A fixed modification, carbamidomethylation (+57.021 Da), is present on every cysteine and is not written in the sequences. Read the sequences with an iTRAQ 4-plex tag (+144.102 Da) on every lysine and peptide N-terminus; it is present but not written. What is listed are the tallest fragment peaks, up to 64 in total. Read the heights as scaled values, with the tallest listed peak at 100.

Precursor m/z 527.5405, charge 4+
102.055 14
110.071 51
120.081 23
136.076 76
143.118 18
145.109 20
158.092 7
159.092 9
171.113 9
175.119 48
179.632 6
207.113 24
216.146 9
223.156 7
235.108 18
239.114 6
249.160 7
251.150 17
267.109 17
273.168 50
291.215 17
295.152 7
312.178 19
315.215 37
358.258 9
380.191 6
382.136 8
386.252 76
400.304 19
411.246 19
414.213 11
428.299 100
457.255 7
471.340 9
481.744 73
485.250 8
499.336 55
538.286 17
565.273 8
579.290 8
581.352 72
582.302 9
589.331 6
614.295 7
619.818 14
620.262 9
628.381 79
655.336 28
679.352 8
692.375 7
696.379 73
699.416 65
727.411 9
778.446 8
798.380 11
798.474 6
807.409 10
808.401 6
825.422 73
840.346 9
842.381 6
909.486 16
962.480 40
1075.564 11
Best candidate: QILEAVAYLHEN[Deamidated]GIVHR
Reliability: 99%
Other possibilities: none close
Chemical formula: C92[13C]3H151N26[15N]O27
Explained intensity: 78%
Cleavages seen: 15 of 16
From protein: Calcium/calmodulin-dependent protein kinase type IV (Camk4, P08414)
Protein positions: 143-159
Neutral mass: 2106.133 Da
Residues the ladder does not order: G13-I14
Labelled peaks: y_1 = 175.119, y_2 = 312.178, y_3 = 411.246, y_5 = 581.352, y_6 = 696.379, y_7 = 825.422, y_8 = 962.480, y_8^2 = 481.744, y_9 = 1075.564, y_9^2 = 538.286, y_10^2 = 619.818, y_11^2 = 655.336, b_1 = 273.168, b_2 = 386.252, b_3 = 499.336, b_4 = 628.381, b_5 = 699.416, y_1-17 = 158.092, y_2-17 = 295.152, y_6-17 = 679.352, y_7-18 = 807.409, y_7-17 = 808.401, y_16-17^2 = 909.486, a_2 = 358.258, a_3 = 471.340, internal AV-28 = 143.118, internal AV = 171.113, internal AY-28 = 207.113, internal LH-28 = 223.156, internal AY = 235.108, internal HE-28 = 239.114, internal LH = 251.150, internal HE = 267.109, internal LHE = 380.191, internal HEN[Deamidated] = 382.136, internal YLH = 414.213, internal AYLH = 485.250, imm E = 102.055, imm H = 110.071, imm Y = 136.076, tag ion = 145.109

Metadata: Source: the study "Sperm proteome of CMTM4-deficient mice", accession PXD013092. organism=Mus musculus. Recorded for this sample: material: sperm; itraq mix: Cmtm4 knockout and wild type. Proteins were subjected to digestion with trypsin. Instrument of acquisition: Q Exactive.